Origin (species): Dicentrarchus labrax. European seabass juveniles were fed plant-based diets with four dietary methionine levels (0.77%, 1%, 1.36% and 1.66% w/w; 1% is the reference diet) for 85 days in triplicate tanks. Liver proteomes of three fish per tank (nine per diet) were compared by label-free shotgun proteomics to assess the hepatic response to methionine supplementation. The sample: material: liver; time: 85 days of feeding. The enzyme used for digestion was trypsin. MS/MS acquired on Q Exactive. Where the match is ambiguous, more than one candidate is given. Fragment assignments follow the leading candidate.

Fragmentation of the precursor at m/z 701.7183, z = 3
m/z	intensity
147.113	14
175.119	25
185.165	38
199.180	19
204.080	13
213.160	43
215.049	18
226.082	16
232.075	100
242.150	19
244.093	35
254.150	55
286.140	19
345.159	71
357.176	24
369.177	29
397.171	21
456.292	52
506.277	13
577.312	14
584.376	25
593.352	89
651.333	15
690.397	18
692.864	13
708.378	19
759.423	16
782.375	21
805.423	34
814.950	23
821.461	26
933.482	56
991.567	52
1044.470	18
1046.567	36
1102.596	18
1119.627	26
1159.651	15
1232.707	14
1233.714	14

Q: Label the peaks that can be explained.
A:
232.075	b2+
593.352	y5+
345.159	b3+
456.292	y4+
991.567	y9+
244.093	internal-QD
821.461	y7+
1119.627	y10+
175.119	y1+
357.176	internal-LQD
242.150	internal-LQ
708.378	y6+
286.140	internal-DGL
1102.596	y10-NH3+
759.423	y14++
1233.714	y11+ isotope
1232.707	y11+
204.080	a2+

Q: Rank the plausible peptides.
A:
1. AC[Carbamidomethyl]LLQDGLLQGLLDHPALR 99%

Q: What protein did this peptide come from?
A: Fatty acid synthase (A0A8C4H7B7), residues 1236 to 1254; it is shared, with other genes numbering 6.

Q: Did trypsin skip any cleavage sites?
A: Missed cleavages: none.